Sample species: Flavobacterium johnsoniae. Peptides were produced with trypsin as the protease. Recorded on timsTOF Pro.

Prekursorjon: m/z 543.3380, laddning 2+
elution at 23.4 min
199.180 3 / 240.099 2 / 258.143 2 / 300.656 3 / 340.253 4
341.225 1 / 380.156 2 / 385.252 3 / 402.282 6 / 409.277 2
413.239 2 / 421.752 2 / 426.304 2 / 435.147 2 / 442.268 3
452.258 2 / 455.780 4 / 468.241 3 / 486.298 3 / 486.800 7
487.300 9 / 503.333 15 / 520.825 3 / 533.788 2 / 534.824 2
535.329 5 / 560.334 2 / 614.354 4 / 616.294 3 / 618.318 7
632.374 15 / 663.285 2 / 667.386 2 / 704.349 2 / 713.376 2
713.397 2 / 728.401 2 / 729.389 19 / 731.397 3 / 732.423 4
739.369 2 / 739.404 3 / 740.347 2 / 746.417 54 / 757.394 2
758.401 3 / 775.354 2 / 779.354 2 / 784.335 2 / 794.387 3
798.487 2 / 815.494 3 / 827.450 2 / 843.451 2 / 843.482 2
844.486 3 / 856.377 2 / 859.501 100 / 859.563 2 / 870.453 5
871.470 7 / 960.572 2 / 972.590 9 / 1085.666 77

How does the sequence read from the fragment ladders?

Since the precursor at m/z 543.3380 has charge 2+, its neutral mass is 1084.661 Da.

With water plus a proton (19.018) as the starting point, the y ladder from the C-terminus reads:
y(n) 402.282: +383.264 = unidentified residues
y(n) 503.333: +101.051 = T
y(n) 632.374: +129.041 = E
y(n) 746.417: +114.043 = N
y(n) 859.501: +113.084 = L/I
y(n) 972.590: +113.089 = L/I
Interval from the last y ion to the full peptide (MH+): 113.08 = L/I

That gives LLLNET[gap 383.264]; these steps do not settle the rest. Each L may be isoleucine.

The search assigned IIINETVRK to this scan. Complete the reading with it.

383.264 Da is VRK, whose residues add up to 383.264.
Whole peptide: calculated 1084.660 Da, measured 1084.661.

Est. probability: 99%
Assigned peaks: 199.18 a2, 340.25 b3, 385.25 y3-NH3, 402.28 y3, 486.30 y4-NH3, 486.80 y8 2+, 503.33 y4, 534.82 parent-NH3 2+, 614.35 y5-H2O, 632.37 y5, 728.40 y6-H2O, 729.39 y6-NH3, 746.42 y6, 859.50 y7, 972.59 y8, 1085.67 parent